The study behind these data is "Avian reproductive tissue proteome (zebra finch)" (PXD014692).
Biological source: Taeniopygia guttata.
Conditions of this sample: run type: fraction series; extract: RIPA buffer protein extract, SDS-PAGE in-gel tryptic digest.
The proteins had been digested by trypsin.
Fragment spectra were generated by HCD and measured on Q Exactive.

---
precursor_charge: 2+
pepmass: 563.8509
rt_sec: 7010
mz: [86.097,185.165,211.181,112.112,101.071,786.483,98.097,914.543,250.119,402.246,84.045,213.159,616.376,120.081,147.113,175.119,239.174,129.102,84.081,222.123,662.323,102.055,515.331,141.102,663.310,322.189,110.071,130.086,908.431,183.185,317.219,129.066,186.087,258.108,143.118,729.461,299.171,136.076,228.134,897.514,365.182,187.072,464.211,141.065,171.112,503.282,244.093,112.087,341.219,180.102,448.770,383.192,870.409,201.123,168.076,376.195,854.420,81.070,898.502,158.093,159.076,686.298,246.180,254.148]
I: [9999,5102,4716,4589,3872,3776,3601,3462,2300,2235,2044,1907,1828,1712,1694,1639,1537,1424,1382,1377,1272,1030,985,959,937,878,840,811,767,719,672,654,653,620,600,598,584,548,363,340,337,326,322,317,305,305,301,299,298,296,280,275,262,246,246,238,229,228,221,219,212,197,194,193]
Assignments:
175.119 y1 +R
402.246 y4 +GGL
515.331 y5 +L
616.376 y6 +T
729.461 y7 +L
786.483 y8 +G
914.543 y9 +Q
213.159 b2 +LV
341.219 b3 +Q
158.093 y1-NH3
897.514 y9-NH3
448.770 y9-H2O++
185.165 a2
143.118 int(GL-CO)
171.112 int(GL)
186.087 int(QG)
228.134 int(VQ)
299.171 int(QGL)
84.045 imm(Q-NH3)
86.097 imm(L/I)
101.071 imm(Q)
112.087 imm(R-NH3)
Peptide call: LVQGLTLGGLR
Confidence: high, 99%
Calculated mass: 1125.6870 Da; Error: +0.2 ppm; Intensity explained: 51%; Bond coverage: 7 of 10; Protein: Profilin (PFN1, A0A674GL26); Protein positions: 60-70; Organism: Taeniopygia guttata